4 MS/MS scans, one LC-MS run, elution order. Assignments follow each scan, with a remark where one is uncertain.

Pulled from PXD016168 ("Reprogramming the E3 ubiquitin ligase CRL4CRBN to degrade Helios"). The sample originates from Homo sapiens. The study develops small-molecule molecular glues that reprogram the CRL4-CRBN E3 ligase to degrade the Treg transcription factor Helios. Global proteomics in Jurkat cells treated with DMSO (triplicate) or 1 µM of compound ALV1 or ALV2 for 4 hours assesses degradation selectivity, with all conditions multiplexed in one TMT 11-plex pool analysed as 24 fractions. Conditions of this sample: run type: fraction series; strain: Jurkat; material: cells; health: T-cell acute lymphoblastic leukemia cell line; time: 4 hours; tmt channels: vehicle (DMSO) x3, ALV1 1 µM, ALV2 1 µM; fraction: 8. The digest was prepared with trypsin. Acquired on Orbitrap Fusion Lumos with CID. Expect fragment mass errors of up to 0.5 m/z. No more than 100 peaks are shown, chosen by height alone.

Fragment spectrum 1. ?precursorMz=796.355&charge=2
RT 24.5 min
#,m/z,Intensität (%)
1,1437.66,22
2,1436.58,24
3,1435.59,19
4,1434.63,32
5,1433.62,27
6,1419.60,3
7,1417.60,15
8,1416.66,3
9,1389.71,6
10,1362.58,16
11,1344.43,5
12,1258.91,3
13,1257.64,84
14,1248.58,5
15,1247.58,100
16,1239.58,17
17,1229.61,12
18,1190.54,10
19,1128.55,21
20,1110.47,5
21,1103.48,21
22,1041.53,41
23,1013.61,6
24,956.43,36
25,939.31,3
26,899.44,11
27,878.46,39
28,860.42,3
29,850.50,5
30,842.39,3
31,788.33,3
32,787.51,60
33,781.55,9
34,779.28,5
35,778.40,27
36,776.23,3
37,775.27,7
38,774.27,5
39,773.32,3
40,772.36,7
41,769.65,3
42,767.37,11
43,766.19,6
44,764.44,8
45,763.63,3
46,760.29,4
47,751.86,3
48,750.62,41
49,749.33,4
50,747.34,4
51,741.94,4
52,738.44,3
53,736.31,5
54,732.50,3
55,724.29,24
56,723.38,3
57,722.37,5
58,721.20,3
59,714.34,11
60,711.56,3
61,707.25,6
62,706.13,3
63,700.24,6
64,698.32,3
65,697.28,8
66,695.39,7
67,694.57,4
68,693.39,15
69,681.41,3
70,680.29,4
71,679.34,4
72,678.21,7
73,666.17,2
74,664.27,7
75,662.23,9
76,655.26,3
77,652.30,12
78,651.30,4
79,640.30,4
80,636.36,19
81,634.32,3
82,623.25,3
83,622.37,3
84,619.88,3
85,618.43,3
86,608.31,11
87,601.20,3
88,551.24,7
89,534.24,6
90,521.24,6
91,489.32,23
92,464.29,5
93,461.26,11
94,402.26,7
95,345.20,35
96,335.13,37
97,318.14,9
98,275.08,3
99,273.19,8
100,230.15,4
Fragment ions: no assignments
Best hit: unknown
Measured neutral mass: 1590.695 Da

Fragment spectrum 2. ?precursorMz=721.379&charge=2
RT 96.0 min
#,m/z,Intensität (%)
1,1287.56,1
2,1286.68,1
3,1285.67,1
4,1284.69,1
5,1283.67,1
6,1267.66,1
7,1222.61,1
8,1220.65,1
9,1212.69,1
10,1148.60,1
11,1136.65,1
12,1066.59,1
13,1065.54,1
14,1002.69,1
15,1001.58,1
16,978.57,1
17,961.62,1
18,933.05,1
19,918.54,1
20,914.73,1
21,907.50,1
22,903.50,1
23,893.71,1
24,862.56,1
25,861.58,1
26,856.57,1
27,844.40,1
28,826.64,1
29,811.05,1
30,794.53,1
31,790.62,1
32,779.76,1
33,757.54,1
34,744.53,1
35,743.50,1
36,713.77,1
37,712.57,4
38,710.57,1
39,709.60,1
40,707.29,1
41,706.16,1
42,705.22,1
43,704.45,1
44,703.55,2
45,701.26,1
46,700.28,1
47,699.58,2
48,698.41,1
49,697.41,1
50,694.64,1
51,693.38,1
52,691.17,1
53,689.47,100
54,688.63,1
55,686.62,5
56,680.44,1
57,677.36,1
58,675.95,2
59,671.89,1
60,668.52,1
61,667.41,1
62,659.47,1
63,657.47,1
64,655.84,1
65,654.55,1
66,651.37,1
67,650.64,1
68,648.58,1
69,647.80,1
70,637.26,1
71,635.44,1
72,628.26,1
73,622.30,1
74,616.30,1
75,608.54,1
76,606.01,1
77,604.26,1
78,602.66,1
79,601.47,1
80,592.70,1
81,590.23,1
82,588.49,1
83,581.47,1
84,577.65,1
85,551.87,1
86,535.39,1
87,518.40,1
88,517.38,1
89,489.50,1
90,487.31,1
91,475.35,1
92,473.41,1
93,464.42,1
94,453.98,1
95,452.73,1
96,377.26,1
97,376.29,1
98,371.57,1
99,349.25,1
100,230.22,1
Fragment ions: 712.57 parent-H2O++
Best hit: [+229.1629]-FGM[+15.9949]AAALAGTMR (confidence 0.35) / [+229.1629]-FGMAAALAGTM[+15.9949]R (confidence 0.25) / anything else (confidence 0.40)
The fragments leave the site open.
Measured neutral mass: 1440.743 Da

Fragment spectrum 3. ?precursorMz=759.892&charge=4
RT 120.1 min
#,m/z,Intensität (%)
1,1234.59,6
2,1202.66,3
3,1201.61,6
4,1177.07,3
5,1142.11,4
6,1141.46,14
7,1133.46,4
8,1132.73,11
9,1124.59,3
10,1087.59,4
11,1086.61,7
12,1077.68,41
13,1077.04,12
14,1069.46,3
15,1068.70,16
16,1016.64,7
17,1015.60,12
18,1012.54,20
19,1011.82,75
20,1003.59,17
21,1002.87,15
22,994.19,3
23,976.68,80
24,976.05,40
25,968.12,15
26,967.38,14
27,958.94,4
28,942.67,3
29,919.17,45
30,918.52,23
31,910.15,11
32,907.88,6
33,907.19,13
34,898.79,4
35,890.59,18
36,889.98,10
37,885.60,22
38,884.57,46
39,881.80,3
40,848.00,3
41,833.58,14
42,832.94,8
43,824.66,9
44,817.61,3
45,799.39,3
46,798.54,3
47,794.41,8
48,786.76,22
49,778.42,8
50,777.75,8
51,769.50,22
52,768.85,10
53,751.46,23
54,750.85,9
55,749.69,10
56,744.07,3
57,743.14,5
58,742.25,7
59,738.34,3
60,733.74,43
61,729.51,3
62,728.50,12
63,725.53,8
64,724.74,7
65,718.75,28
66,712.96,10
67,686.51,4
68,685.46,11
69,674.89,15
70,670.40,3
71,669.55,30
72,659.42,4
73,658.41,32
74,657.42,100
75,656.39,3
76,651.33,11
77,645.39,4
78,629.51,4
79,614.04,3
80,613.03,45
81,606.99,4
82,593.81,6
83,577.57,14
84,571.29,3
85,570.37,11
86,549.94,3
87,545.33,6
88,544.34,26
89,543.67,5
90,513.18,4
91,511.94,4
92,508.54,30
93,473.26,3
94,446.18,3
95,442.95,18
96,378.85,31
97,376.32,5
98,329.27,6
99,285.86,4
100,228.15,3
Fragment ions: no assignments
Best hit: no reliable match
Measured neutral mass: 3035.539 Da

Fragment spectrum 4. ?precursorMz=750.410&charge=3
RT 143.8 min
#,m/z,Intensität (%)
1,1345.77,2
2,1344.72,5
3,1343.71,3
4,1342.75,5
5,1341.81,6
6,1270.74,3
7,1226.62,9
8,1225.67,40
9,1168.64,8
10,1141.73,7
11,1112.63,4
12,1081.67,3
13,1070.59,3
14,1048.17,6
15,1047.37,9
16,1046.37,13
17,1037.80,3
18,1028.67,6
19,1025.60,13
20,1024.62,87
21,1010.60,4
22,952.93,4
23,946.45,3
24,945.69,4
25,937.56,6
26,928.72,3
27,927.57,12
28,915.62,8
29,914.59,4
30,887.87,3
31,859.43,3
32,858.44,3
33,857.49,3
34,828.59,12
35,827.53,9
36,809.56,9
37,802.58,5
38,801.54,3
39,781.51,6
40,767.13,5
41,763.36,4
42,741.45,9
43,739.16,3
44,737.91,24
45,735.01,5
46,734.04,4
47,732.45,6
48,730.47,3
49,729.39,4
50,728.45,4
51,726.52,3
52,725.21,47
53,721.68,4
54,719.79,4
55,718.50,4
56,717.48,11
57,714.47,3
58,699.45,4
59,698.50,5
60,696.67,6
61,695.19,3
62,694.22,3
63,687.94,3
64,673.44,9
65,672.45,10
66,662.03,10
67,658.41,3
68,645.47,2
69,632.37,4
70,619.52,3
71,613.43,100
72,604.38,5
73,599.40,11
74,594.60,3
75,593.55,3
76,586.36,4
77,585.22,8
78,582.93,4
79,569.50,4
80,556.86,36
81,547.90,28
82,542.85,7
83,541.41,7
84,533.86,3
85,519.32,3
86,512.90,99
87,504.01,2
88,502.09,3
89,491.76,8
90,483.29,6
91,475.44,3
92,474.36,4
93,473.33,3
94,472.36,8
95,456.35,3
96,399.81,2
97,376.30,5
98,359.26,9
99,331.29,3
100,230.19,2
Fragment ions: 359.26 y7++, 512.90 y10++, 547.90 b8-H2O++, 556.86 b8++, 569.50 y11++, 613.43 b9++, 662.03 b10++, 717.48 y7+, 718.50 y7+ 13C, 735.01 y14++, 781.51 b5+, 927.57 y9+, 928.72 y9+ 13C, 1024.62 y10+, 1025.60 y10+ 13C, 1112.63 b8+, 1225.67 b9+, 1226.62 b9+ 13C
Best hit: [+229.1629]-HPETSPSFLPPLPSLGTSR (confidence 0.95)
Formula: C99[13C]4H162N25[15N]O30
Measured neutral mass: 2248.208 Da